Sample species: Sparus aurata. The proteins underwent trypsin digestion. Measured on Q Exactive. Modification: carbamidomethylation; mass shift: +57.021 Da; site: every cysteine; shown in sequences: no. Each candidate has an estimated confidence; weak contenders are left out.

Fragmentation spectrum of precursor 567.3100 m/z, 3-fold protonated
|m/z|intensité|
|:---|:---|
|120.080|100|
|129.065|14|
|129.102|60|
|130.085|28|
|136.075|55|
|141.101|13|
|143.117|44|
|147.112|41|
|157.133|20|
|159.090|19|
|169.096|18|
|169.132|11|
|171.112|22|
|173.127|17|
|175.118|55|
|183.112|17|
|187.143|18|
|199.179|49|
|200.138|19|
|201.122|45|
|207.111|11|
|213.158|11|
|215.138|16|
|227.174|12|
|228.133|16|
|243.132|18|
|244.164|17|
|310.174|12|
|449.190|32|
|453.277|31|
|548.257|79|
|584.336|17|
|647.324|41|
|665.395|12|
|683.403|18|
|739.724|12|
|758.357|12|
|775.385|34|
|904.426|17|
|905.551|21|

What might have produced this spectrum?
QVVLSGVLEQVVNCR (prob. 99%)

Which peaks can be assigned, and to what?
175.118: y1+, 200.138: a2+, 228.133: b2+, 310.174: b3-NH3+, 449.190: y3+, 548.257: y4+, 584.336: b6+, 647.324: y5+, 665.395: b7-H2O+, 683.403: b7+, 758.357: y6-NH3+, 775.385: y6+, 904.426: y7+

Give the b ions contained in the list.
b2, b6 and b7.

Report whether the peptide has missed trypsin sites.
No site was missed.

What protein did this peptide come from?
Vacuolar protein sorting-associated protein 35 (VPS35, A0A671U9A4), residues 242 to 256.

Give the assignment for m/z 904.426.
The m/z 904.426 peak is y7+, meaning the last 7 residues (EQVVNCR), charge 1+.